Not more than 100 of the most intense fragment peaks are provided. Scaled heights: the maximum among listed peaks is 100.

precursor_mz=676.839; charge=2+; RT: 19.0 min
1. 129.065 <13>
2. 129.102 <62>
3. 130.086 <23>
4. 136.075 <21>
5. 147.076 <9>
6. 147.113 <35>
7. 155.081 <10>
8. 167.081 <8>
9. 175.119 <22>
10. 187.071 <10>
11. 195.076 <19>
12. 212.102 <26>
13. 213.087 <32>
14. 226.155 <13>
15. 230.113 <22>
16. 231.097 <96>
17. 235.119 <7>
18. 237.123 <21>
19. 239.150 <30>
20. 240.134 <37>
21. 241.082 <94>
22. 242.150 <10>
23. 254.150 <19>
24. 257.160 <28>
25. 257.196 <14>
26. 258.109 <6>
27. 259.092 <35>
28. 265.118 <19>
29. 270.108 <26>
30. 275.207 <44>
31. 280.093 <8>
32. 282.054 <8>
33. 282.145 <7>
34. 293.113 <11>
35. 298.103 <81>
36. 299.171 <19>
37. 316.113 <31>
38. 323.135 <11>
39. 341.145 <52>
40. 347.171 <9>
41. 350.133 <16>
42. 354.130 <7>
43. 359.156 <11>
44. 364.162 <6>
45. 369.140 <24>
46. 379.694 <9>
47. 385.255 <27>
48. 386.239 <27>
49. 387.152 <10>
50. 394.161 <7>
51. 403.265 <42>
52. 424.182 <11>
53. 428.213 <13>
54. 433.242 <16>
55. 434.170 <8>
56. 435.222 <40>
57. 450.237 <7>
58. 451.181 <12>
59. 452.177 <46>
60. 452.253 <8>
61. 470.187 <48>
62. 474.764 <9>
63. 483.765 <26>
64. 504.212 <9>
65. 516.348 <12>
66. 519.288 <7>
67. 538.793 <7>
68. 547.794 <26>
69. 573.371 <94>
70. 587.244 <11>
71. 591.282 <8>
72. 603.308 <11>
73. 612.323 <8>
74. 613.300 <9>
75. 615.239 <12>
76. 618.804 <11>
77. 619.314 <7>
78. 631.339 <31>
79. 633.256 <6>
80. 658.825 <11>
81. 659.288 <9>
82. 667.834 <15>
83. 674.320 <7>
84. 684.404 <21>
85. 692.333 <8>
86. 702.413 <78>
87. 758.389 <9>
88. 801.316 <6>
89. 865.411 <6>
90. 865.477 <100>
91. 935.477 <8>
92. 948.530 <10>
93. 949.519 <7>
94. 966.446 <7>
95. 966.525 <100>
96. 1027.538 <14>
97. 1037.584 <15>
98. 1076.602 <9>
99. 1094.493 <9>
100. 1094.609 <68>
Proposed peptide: EEGATYEGIQKK
Assignment confidence: 99%
Runners-up: none close
Modified residues: none | Neutral mass: 1351.663 Da | Stretches of unproven order: none
Labelled peaks: 865.48 (y7+) | 966.53 (y8+) | 231.10 (a2+) | 241.08 (b2-H2O+) | 573.37 (y5+) | 298.10 (b3-H2O+) | 702.41 (y6+) | 129.10 (y1-H2O+) | 470.19 (b5-H2O+) | 275.21 (y2+) | 403.27 (y3+) | 147.11 (y1+) | 259.09 (b2+) | 316.11 (b3+) | 257.16 (internal QK) | 386.24 (y3-NH3+) | 385.26 (y3-H2O+) | 547.79 (y10++) | 212.10 (internal GAT-H2O) | 483.77 (y8++) | 369.14 (b4-H2O+) | 130.09 (y1-NH3+) | 230.11 (internal GAT) | 684.40 (y6-H2O+) | 237.12 (internal TY-CO) | 136.08 (Imm-Y) | 299.17 (internal GIQ) | 265.12 (internal TY) | 433.24 (y7++) | 350.13 (internal YEG) | 667.83 (p-H2O++) | 257.20 (y2-H2O+) | 428.21 (internal EGIQ) | 129.07 (internal GA) | 451.18 (internal TYEG) | 516.35 (y4+) | 293.11 (internal YE) | 603.31 (y11-H2O++) | 359.16 (a4+) | 387.15 (b4+) | 242.15 (internal IQ) | 187.07 (internal EG) | 474.76 (y8-H2O++) | 394.16 (internal TYE) | 538.79 (y10-H2O++) | 519.29 (y9++) | 633.26 (b6-H2O+) | 258.11 (internal EGA)

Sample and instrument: Organism: Homo sapiens. Fragmentation type: HCD.